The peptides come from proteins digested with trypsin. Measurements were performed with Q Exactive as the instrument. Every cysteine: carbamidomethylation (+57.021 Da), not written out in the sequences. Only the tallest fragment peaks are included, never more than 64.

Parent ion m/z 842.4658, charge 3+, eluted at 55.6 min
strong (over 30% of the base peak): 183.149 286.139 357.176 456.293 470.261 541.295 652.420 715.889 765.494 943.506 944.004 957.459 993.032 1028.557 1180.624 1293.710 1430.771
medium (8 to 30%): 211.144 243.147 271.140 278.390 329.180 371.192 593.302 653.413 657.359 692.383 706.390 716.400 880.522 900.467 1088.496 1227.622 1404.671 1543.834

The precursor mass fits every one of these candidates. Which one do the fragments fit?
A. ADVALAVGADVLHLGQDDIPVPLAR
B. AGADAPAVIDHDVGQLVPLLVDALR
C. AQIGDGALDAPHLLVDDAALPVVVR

Option A. How many b and y ions match? 16 for A, 0 for B and 0 for C.

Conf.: 99%
Fragment annotation:
y4 456.29
y6 +PV 652.42
y7 +I 765.49
y8 +D 880.52
y11 +GQD 1180.62
y12 +L 1293.71
y13 +H 1430.77
y13^2+ 715.89
y14 +L 1543.83
y18^2+ 943.51
y19^2+ +V 993.03
y20^2+ +A 1028.56
b3 +ADV 286.14
b4 +A 357.18
b5 +L 470.26
b6 +A 541.30
a4 329.18
int IP-CO 183.15
int IP 211.14
y18^2+ M+1 944.00